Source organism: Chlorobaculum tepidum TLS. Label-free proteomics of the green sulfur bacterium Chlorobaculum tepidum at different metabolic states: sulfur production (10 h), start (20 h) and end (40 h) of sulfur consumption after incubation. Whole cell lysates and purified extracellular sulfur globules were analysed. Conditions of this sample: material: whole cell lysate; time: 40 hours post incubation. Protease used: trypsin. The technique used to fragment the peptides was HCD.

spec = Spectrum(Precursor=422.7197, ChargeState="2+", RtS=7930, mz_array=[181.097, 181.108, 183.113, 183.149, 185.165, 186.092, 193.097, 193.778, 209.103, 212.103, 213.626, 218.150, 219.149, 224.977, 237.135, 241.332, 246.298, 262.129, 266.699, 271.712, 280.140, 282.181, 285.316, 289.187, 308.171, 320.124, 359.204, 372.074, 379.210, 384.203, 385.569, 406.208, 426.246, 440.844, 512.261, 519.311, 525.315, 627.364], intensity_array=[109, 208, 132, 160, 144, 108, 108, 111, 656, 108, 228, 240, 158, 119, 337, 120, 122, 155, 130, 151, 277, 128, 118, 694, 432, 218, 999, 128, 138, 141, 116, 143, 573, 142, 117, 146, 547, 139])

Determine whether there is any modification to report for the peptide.
Negative.

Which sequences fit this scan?
DGFVHAAK - fairly confident

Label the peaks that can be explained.
y4++ (213.626); y2 (218.150); int. HAA (280.140); y3 (289.187); int. VHA (308.171); b3 (320.124); int. VHAA (379.210); int. FVH (384.203); y4 (426.246); y5 (525.315)

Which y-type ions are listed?
y2, y3, y4 and y5.

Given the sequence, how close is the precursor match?
Error +1.1 ppm vs. calculated m/z 422.7192.

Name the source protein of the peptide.
CTP synthase (pyrG, P59040), residues 531 to 538.

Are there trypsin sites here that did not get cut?
No missed cleavages.